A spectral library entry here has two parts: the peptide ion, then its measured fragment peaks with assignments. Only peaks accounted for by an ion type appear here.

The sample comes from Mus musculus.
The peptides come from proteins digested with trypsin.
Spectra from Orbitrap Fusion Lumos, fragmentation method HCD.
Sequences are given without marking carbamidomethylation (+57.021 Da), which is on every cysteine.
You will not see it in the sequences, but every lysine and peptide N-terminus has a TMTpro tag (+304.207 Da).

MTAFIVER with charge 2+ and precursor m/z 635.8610
(112.087,0.05) imm. R-NH3 | (120.081,0.22) imm. F | (158.092,0.07) y1-NH3 | (175.119,1.00) y1 | (287.135,0.11) y2-NH3 | (304.162,0.07) y2 |
(305.215,0.19) cleaved tag | (320.161,0.07) int TAF | (332.195,0.04) y5 2+ | (386.204,0.10) y3-NH3 | (403.230,0.06) y3 | (408.262,0.05) a1 |
(433.246,0.06) int TAFI | (436.257,0.20) b1 | (516.316,0.13) y4 | (537.304,0.10) b2 | (608.341,0.39) b3 | (626.858,0.07) prec-H2O 2+ |
(663.381,0.16) y5 | (727.411,0.09) a4 | (734.418,0.37) y6 | (755.409,0.90) b4 | (835.469,0.27) y7 | (840.502,0.05) a5 |
(868.493,0.56) b5 | (967.561,0.17) b6
Reliability: 99%

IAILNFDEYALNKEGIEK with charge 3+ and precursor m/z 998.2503
(120.081,0.08) imm. F | (136.076,0.13) imm. Y | (228.135,0.08) int LN | (305.214,0.61) cleaved tag | (390.303,0.41) a1 | (418.298,1.00) b1 |
(451.320,0.60) y1 | (489.336,0.85) b2 | (574.428,0.11) a3 | (580.363,0.36) y2 | (602.420,0.77) b3 | (656.412,0.10) y6 2+ |
(687.505,0.05) a4 | (713.434,0.15) y7 2+ | (715.504,0.46) b4 | (750.468,0.33) y4 | (769.977,0.07) y8 2+ | (829.546,0.35) b5 |
(861.501,0.10) y5-H2O | (879.507,0.27) y5 | (976.616,0.10) b6 | (1091.643,0.15) b7 | (1092.645,0.16) b7 isotope | (1220.685,0.13) b8 |
(1221.690,0.15) b8 isotope | (1311.807,0.08) y6 | (1425.858,0.08) y7 | (1454.781,0.10) b10
Reliability: 99%